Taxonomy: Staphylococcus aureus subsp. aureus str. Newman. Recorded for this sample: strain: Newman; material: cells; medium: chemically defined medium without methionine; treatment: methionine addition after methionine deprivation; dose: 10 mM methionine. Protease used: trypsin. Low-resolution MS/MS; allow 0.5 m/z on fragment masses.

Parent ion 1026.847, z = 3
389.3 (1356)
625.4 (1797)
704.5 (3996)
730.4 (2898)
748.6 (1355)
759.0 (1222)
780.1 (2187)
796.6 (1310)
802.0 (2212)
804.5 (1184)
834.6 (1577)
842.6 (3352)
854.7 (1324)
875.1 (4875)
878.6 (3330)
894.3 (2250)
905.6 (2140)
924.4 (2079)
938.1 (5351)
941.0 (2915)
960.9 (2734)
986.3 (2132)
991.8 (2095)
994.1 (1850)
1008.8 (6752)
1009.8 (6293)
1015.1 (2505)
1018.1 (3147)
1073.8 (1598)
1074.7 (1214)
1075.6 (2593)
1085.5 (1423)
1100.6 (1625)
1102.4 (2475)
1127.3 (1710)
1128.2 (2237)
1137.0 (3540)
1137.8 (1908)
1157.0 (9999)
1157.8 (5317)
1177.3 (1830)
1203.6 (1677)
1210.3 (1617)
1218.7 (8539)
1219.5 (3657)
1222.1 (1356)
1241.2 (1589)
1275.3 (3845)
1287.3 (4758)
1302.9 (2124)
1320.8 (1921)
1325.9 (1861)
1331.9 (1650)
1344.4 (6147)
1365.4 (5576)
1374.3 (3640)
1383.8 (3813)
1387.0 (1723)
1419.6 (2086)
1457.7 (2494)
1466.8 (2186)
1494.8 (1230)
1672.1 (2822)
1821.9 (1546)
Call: IQFMNNQDVQIQVLSYGNGSPSNLVGQK (prob. 0.90)
PTMs: none
Elemental formula: C133H212N38O44S
Bonds covered: 14 of 27
Source protein: Amidohydrolase family protein (NWMN_2479, A0A0H3KJ04)
Protein positions: 58-85
Protein's organism: Staphylococcus aureus
Precursor neutral mass: 3077.519 Da
Residues whose order the peaks leave open: I1-Q2, M4-N6, D8-Q10, Q12-V13, Y16-G17, N18-G19, P21-V25, G26-Q27
Labelled peaks: b3 at 389.3, y14++ at 704.5, b6-H2O or b12++ at 730.4, b6 at 748.6, b13++ at 780.1, y8 at 842.6, b19++ at 1075.6, y11 at 1100.6, y21++ at 1102.4, b10 at 1218.7, y13 at 1320.8, b11 at 1331.9, b25-H2O++ at 1365.4, b25++ at 1374.3, y26++ at 1419.6, b27++ at 1466.8, b14 at 1672.1